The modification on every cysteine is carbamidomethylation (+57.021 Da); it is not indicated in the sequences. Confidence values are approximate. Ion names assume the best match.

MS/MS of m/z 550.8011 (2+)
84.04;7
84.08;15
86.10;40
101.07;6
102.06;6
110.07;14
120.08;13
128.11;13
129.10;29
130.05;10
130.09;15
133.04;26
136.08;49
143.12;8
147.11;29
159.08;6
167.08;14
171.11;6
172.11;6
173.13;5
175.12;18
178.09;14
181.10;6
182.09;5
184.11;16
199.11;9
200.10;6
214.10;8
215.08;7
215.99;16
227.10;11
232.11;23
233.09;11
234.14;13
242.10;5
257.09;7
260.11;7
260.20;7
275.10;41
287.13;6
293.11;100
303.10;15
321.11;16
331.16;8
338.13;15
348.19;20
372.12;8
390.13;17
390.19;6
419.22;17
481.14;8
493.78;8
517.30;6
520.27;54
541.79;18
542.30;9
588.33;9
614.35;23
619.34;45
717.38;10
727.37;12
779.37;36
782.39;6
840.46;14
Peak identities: imm E-H2O 84.04 | imm K-NH3 84.08 | imm L/I 86.10 | a1 101.07 | imm E 102.06 | y1-H2O 129.10 | y1-NH3 130.09 | y1 147.11 | a2 172.11 | b2-H2O 182.09 | b2 200.10 | y5 517.30 | parent-H2O(2+) 541.79 | y6 588.33 | y7 717.38
Rank 1: QAALEAGLAEK
Probability: 0.90
Calculated monoisotopic mass: 1099.5873 Da
Mass error: +0.3 ppm
Share of listed intensity explained: 20%
Bond coverage: 5 of 10
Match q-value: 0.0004
Source protein: Valine--tRNA ligase, mitochondrial (Vars2, Q3U2A8)
Residues: 55-65
Taxon: Mus musculus
Precursor neutral mass: 1099.588 Da
Residues whose order the peaks leave open: Q1-A2, A3-L4, G7-E10

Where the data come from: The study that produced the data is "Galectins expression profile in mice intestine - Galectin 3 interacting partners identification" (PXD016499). The material is from Mus musculus. Conditions of this sample: strain: C57BL/6; material: jejunum enterocytes. The peptides come from proteins digested with trypsin. Fragment ions were generated by HCD.